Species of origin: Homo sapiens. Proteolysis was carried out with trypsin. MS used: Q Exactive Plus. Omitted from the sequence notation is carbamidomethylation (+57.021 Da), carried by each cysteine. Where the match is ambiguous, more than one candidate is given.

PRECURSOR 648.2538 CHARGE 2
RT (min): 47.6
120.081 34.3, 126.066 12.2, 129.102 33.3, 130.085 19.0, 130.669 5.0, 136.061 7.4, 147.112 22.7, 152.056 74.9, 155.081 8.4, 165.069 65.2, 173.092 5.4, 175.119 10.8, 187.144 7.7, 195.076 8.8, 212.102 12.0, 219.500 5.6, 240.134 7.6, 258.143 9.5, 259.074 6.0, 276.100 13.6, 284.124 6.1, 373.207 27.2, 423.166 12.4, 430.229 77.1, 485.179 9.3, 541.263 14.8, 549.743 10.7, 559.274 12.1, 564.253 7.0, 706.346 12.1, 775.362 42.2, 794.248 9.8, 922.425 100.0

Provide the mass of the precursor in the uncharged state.
1294.493 Da. Working: subtract the proton mass 1.00728 from the m/z, then multiply by 2.

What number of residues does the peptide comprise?
Number of residues: 10.

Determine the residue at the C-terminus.
Lysine (K).

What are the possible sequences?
{"M[Oxidation]QFS[Phospho]FEGPEK": "99%"}

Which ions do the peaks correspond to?
120.081 is immonium F; 129.102 is y1-18; 130.085 is y1-17; 147.112 is y1; 155.081 is int. GP; 212.102 is b2-64; 258.143 is y2-18; 259.074 is b2-17; 276.100 is b2; 284.124 is int. EGP; 373.207 is y3; 423.166 is b3; 430.229 is y4; 541.263 is y5-18; 559.274 is y5; 706.346 is y6; 775.362 is y7-98; 922.425 is y8-98